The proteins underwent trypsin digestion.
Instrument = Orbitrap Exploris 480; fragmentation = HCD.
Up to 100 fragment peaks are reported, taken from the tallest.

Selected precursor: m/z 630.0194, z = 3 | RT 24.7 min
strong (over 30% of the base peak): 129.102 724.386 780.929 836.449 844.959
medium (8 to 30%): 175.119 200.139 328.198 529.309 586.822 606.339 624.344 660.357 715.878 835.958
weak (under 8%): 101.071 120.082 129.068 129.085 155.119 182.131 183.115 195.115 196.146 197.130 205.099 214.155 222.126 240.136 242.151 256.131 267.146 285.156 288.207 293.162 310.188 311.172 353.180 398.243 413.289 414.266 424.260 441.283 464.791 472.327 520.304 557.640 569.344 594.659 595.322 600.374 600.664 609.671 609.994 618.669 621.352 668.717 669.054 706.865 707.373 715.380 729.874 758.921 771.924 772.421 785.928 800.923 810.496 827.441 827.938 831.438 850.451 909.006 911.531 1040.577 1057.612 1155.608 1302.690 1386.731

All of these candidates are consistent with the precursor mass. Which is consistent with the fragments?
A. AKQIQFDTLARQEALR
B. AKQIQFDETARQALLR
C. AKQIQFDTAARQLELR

B; AKQIQFDETARQALLR.

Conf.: very high
Fragment assignments:
m/z 101.071: imm. Q
m/z 120.082: imm. F
m/z 175.119: y1
m/z 182.131: b2-18
m/z 183.115: b2-17
m/z 200.139: b2
m/z 214.155: int QI-28
m/z 242.151: int QI
m/z 288.207: y2
m/z 310.188: b3-18
m/z 311.172: b3-17
m/z 328.198: b3
m/z 413.289: a4
m/z 414.266: y7^2+
m/z 424.260: b4-17
m/z 441.283: b4
m/z 464.791: y8^2+
m/z 472.327: y4
m/z 520.304: y9-18^2+
m/z 529.309: y9^2+
m/z 569.344: b5
m/z 586.822: y10^2+
m/z 606.339: y15^3+
m/z 624.344: prec-17^3+
m/z 660.357: y11^2+
m/z 715.380: y12-18^2+
m/z 715.878: y12-17^2+
m/z 724.386: y12^2+
m/z 771.924: y13-18^2+
m/z 772.421: y13-17^2+
m/z 780.929: y13^2+
m/z 800.923: b14^2+
m/z 810.496: y7-17
m/z 831.438: b7
m/z 835.958: y14-18^2+
m/z 836.449: y14-17^2+
m/z 844.959: y14^2+
m/z 909.006: y15^2+
m/z 1040.577: y9-17
m/z 1057.612: y9
m/z 1155.608: y10-17
m/z 1302.690: y11-17